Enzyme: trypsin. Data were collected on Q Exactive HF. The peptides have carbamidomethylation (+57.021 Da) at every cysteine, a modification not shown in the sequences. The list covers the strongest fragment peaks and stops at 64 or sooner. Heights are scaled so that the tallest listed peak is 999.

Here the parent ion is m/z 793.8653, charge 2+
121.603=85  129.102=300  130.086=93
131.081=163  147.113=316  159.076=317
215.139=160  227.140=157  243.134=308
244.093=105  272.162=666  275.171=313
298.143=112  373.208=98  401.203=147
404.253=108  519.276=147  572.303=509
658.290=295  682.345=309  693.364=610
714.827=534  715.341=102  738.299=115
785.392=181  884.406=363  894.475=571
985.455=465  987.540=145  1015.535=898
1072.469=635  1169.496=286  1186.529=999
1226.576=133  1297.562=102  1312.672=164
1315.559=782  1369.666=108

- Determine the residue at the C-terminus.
  Residue: lysine (K).

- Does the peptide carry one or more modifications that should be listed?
  No reportable modification.

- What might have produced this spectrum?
  * SAIENSTSDYDKEK - 0.99

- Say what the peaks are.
  y1 = 147.113, y3 = 404.253, y4 = 519.276, y5 = 682.345, y7 = 884.406, y8 = 985.455, y9 = 1072.469, y10 = 1186.529, y11 = 1315.559, y11^2 = 658.290, y12^2 = 714.827, b2 = 159.076, b3 = 272.162, b4 = 401.203, y1-H2O = 129.102, y1-NH3 = 130.086, y10-NH3 = 1169.496, y11-H2O = 1297.562, a2 = 131.081, a4 = 373.208, int(IE-CO) = 215.139, int(IE) = 243.134, int(EN) = 244.093

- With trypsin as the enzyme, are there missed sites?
  1, on the C-terminal side of K12.